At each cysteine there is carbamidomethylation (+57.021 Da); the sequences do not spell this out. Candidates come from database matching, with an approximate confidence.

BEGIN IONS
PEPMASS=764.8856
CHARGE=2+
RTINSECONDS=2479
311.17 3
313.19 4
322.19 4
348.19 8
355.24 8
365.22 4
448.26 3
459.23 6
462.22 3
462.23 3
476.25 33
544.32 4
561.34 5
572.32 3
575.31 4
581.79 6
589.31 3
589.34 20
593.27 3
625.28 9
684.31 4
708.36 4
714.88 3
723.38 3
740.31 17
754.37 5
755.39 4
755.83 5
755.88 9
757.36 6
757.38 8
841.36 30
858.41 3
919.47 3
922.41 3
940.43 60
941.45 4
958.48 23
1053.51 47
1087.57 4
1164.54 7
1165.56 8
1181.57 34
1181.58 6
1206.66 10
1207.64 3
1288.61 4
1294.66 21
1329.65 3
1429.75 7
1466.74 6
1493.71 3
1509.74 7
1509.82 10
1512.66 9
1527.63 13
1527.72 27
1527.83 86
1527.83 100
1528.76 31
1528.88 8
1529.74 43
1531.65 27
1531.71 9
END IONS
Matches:
* YAIQIVTDYDAEK [0.99]
Formula: C69H105N15O24
Matched intensity: 41%
Backbone bonds with an ion: 8 of 12
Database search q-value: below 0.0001
Taxon: Chryseobacterium nematophagum
Neutral mass: 1527.757 Da
Order taken from the database: Y1-A2, D10-K13
Fragment matches: [(940.43, "y8"), (1053.51, "y9"), (1181.57, "y10"), (476.25, "b4"), (1528.76, "parent"), (841.36, "y7"), (1294.66, "y11"), (589.34, "b5"), (740.31, "y6"), (755.88, "parent-H2O++"), (625.28, "y5"), (348.19, "b3"), (355.24, "int. IQI"), (459.23, "b4-NH3"), (561.34, "a5"), (313.19, "int. AIQ"), (922.41, "y8-H2O"), (462.22, "y4"), (448.26, "a4")]

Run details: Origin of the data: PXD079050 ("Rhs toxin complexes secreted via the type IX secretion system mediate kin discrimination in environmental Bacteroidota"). The sample was taken from Chryseobacterium nematophagum. Sample conditions: material: culture supernatant (secreted proteins); time: overnight culture; extract: TCA precipitation. Protein cleavage by trypsin. Data were collected on timsTOF HT.